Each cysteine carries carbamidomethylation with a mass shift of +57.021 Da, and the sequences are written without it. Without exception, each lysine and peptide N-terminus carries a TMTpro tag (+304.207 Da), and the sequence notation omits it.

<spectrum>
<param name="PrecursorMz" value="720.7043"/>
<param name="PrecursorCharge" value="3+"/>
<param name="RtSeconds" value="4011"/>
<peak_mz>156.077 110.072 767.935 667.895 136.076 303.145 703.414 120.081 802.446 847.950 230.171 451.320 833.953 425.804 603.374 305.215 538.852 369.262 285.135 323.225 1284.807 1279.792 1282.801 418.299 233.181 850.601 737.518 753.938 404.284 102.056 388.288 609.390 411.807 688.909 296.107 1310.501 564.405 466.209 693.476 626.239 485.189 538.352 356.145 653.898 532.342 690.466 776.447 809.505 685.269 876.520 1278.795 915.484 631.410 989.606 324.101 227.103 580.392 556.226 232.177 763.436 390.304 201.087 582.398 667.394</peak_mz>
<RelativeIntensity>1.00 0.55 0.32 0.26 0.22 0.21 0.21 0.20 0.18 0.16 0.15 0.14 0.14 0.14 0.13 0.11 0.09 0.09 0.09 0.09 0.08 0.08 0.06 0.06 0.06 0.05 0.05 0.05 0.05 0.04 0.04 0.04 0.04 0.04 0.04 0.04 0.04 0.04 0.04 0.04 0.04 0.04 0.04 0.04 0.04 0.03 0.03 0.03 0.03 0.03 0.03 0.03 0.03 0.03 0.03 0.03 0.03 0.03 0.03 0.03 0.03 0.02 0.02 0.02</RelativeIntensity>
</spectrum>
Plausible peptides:
1. KLPEEEAECYFH [99%]
PTMs: only the fixed ones
Molecular formula: C85[13C]14H148N18[15N]4O29S
Calculated mass: 2159.0854 Da
Precursor error: +2.6 ppm
Share of listed intensity explained: 69%
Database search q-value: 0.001
Protein match: Pyridoxine-5'-phosphate oxidase (PNPO, Q9NVS9)
Species: Homo sapiens
Neutral mass: 2159.091 Da
Specificity: one end was not made by the enzyme
Order not shown by the fragments: P3-E4
Assignments: 102.056 is immonium E, 110.072 is immonium H, 120.081 is immonium F, 136.076 is immonium Y, 156.077 is y1, 201.087 is int. EA, 227.103 is int. PE, 285.135 is y2-18, 296.107 is int. CY-28, 303.145 is y2, 305.215 is whole tag, 324.101 is int. CY, 356.145 is int. PEE, 369.262 is b1^2, 425.804 is b2^2, 466.209 is y3, 485.189 is int. PEEE, 538.852 is b4^2, 556.226 is int. PEEEA, 603.374 is b5^2, 626.239 is y4, 667.895 is b6^2, 685.269 is int. PEEEAE, 703.414 is b7^2, 737.518 is b1, 767.935 is b8^2, 847.950 is b9^2, 850.601 is b2, 1310.501 is y10

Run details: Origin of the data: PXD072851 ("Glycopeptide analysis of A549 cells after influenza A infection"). The sample: organism: Homo sapiens; influenza A virus; strain: A549; material: cells; fraction: F13. Digested with trypsin. For these spectra the fragmentation method was HCD.